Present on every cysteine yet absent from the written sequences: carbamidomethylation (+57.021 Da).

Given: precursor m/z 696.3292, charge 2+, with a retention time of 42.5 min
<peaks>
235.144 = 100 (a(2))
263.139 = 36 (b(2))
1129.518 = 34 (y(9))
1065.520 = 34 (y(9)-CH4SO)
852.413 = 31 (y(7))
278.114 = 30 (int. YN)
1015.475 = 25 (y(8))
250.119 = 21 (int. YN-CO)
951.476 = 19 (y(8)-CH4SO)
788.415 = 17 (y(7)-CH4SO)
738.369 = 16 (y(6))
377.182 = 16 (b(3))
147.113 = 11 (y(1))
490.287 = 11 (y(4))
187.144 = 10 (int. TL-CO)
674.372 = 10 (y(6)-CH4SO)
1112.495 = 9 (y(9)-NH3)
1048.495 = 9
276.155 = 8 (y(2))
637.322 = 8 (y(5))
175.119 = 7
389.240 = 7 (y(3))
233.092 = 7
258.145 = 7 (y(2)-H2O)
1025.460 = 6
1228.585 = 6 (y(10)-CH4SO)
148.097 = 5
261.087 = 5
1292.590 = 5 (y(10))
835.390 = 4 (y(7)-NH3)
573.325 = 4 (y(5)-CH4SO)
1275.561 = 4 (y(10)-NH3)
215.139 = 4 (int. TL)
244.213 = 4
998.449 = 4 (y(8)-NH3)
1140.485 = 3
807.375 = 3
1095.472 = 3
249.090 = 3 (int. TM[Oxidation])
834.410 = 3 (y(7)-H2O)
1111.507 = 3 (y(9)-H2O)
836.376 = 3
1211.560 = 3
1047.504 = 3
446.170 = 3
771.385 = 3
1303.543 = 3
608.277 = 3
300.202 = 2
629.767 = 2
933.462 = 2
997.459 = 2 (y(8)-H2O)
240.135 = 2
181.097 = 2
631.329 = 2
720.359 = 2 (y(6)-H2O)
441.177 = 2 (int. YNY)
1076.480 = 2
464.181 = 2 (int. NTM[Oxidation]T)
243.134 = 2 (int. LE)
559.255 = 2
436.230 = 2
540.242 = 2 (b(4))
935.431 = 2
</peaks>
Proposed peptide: VYNYNTM[Oxidation]TLEK (almost certain)
PTMs: oxidation on M7 | Formula: C61H94N14O21S | Error: -0.0 ppm | Explained intensity: 85% | Cleavages seen: 10 of 10 | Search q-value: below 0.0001 | Species: Entamoeba histolytica | Precursor neutral mass: 1390.644 Da | Order taken from the database: none

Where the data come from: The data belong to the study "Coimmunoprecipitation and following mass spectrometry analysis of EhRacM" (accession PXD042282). Sample: Entamoeba histolytica HM-1:IMSS. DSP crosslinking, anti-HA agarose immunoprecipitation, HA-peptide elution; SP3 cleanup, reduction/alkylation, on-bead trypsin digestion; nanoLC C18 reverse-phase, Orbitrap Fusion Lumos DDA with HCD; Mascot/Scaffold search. Sample details: strain: HM-1:IMSS; material: trophozoites; genotype: HA-EhRacM overexpression; treatment: DSP crosslinking; medium: BIS medium; extract: anti-HA co-immunoprecipitation eluate. The digesting enzyme was trypsin. Mass spectrometer used: Orbitrap Fusion Lumos.